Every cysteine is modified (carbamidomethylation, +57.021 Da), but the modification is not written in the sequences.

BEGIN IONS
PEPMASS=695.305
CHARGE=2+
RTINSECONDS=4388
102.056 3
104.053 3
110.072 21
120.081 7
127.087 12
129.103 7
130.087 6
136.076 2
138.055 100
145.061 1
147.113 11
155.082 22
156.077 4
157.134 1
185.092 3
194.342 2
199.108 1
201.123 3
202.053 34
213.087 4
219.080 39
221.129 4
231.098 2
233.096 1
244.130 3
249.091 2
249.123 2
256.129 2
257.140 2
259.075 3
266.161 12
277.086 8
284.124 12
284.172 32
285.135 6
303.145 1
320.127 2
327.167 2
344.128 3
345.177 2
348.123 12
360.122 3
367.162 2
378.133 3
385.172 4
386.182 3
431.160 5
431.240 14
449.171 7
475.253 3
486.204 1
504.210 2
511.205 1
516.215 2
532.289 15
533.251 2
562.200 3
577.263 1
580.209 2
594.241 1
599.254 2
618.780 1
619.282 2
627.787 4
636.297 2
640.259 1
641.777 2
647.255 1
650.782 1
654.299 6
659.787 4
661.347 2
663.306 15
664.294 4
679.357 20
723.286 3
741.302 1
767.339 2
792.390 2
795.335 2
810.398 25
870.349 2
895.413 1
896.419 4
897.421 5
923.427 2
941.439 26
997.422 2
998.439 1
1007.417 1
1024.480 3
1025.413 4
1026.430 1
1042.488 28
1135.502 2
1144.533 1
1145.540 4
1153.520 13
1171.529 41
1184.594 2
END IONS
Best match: AM(ox)ETMMFTFHK (very strong)
Modifications: oxidation on M2
Chemical formula: C61H92N14O17S3
Calculated mass: 1388.5927 Da
Share of listed intensity explained: 66%
Bond coverage: 10 of 10
Taxon: Homo sapiens
Measured neutral mass: 1388.595 Da
Fragment ions: 147.113: y1, 284.172: y2, 431.240: y3, 532.289: y4, 679.357: y5, 810.398: y6, 941.439: y7, 1042.488: y8, 1171.529: y9, 659.787: y10^2+, 219.080: b2, 348.123: b3, 449.171: b4, 580.209: b5, 129.103: y1-H2O, 130.087: y1-NH3, 266.161: y2-H2O, 661.347: y5-H2O, 792.390: y6-H2O, 923.427: y7-H2O, 1024.480: y8-H2O, 1153.520: y9-H2O, 577.263: y9-H2O^2+, 627.787: y10-CH4SO^2+, 650.782: y10-H2O^2+, 155.082: b2-CH4SO, 284.124: b3-CH4SO, 385.172: b4-CH4SO, 431.160: b4-H2O, 516.215: b5-CH4SO, 562.200: b5-H2O, 647.255: b6-CH4SO, 320.127: a3, 663.306: p-CH4SO^2+, 213.087: int ET-H2O, 221.129: int FT-CO, 231.098: int ET, 233.096: int TM, 249.091: int M(ox)E-CO, 249.123: int FT, 257.140: int FH-CO, 259.075: int M(ox)E-H2O, 277.086: int M(ox)E, 285.135: int FH, 360.122: int M(ox)ET-H2O, 378.133: int M(ox)ET, 386.182: int TFH, 511.205: int TMMF, 533.251: int FTFH, 102.056: E immonium, 104.053: M immonium, 110.072: H immonium, 120.081: F immonium

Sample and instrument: The sample material stems from Homo sapiens. Recorded for this sample: material: saliva; clinical group: healthy; fraction: 7. Precursors were fragmented using HCD.